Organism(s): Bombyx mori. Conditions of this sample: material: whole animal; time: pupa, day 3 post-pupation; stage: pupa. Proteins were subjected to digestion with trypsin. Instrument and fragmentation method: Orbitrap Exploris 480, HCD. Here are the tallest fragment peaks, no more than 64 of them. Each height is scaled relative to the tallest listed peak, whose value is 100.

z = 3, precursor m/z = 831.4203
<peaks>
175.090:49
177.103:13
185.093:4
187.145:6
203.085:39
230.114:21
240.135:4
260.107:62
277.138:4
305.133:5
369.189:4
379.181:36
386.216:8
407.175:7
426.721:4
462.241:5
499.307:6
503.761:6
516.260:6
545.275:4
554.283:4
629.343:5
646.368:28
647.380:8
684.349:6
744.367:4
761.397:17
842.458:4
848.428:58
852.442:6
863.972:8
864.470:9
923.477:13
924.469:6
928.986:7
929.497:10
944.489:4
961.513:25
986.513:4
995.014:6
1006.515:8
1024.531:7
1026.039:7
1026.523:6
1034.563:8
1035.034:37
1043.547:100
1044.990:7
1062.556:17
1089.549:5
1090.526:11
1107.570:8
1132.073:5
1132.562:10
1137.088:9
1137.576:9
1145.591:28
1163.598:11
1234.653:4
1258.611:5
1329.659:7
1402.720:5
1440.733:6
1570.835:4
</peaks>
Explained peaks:
175.090,a2
203.085,b2
230.114,y2
240.135,internal-APA
260.107,b3
369.189,y3-NH3
379.181,a4
386.216,y3
407.175,b4
499.307,y4
516.260,internal-PFDR
629.343,y5-NH3
646.368,y5
684.349,internal-PFDRPA
744.367,y6-NH3
761.397,y6
848.428,y7
863.972,y16++
864.470,y16++ isotope
944.489,y8-NH3
961.513,y8
986.513,y18-NH3++
995.014,y18++
1035.034,y19-NH3++
1043.547,y19++
1062.556,y9
1090.526,b10
1132.073,b21++
1137.088,y21-NH3++
1145.591,y21++
1163.598,y10
1234.653,y11
1258.611,b12
1329.659,b13
1402.720,y13
1570.835,y15
Sequence: AMGFPFDRPAPAATTLSDFLRPN
Confidence in the match: firm
Monoisotopic mass: 2491.2318 Da; Error: +2.9 ppm; Intensity explained: 77%; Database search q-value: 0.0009; Precursor neutral mass: 2491.239 Da; Residues the ladder does not order: A1-M2, F6-D7, P9-A10, P11-A12, P22-N23